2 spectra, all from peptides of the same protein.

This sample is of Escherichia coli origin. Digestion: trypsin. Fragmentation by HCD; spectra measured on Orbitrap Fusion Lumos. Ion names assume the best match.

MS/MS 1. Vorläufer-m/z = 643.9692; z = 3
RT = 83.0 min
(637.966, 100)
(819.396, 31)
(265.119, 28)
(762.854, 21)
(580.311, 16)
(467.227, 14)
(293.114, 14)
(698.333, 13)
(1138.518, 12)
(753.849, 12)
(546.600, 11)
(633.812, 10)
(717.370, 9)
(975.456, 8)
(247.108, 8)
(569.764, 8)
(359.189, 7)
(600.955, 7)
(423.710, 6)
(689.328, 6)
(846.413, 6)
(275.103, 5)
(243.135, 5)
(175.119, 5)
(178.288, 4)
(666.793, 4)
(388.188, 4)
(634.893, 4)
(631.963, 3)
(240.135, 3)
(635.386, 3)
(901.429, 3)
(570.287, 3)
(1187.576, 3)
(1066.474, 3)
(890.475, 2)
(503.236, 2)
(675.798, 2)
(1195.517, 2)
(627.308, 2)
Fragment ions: 175.119 = y1 +R, 467.227 = y3 +YE, 580.311 = y4 +L, 717.370 = y5 +H, 359.189 = y5 2+, 846.413 = y6 +E, 423.710 = y6 2+, 975.456 = y7 +E, 1138.518 = y8 +Y, 569.764 = y8 2+, 633.812 = y9 2+ +K, 698.333 = y10 2+ +E, 762.854 = y11 2+ +E, 819.396 = y12 2+ +L, 546.600 = y12 3+, 600.955 = y13 3+ +Y, 293.114 = b2 +EY, 675.798 = b10 2+, 689.328 = y10-H2O 2+, 753.849 = y11-H2O 2+, 275.103 = b2-H2O, 388.188 = b3-H2O, 1066.474 = b8-H2O, 1195.517 = b9-H2O, 666.793 = b10-H2O 2+, 265.119 = a2, 637.966 = prec-H2O 3+, 243.135 = internal LE
Rank 1: EYLEEKYEEHLYER
How sure: confident

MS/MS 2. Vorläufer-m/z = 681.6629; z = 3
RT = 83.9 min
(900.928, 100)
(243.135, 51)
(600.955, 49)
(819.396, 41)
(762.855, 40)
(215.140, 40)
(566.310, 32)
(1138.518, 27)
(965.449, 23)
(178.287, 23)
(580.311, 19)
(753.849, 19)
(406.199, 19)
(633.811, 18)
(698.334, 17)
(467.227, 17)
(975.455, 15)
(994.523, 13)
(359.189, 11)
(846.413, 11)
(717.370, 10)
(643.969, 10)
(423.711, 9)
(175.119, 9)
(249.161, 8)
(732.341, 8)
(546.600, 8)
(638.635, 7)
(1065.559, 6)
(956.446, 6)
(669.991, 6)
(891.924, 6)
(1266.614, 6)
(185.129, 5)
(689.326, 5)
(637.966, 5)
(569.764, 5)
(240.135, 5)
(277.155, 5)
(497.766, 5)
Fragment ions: 175.119 = y1 +R, 467.227 = y3 +YE, 580.311 = y4 +L, 717.370 = y5 +H, 359.189 = y5 2+, 846.413 = y6 +E, 423.711 = y6 2+, 975.455 = y7 +E, 1138.518 = y8 +Y, 569.764 = y8 2+, 1266.614 = y9 +K, 633.811 = y9 2+, 698.334 = y10 2+ +E, 762.855 = y11 2+ +E, 819.396 = y12 2+ +L, 546.600 = y12 3+, 900.928 = y13 2+ +Y, 600.955 = y13 3+, 965.449 = y14 2+ +E, 643.969 = y14 3+, 243.135 = b2 +LE, 406.199 = b3 +Y, 732.341 = b11 2+, 689.326 = y10-H2O 2+, 753.849 = y11-H2O 2+, 891.924 = y13-H2O 2+, 956.446 = y14-H2O 2+, 215.140 = a2, 249.161 = internal YL-CO, 277.155 = internal YL
Rank 1: LEYLEEKYEEHLYER
How sure: confident

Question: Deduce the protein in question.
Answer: Glutathione S-transferase class-mu 26 kDa isozyme (P08515, Schistosoma japonicum).

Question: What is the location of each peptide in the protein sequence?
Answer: LEYLEEKYEEHLYER (21-35), EYLEEKYEEHLYER (22-35).

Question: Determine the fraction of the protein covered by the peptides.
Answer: Covered residues: 15/218 (7%).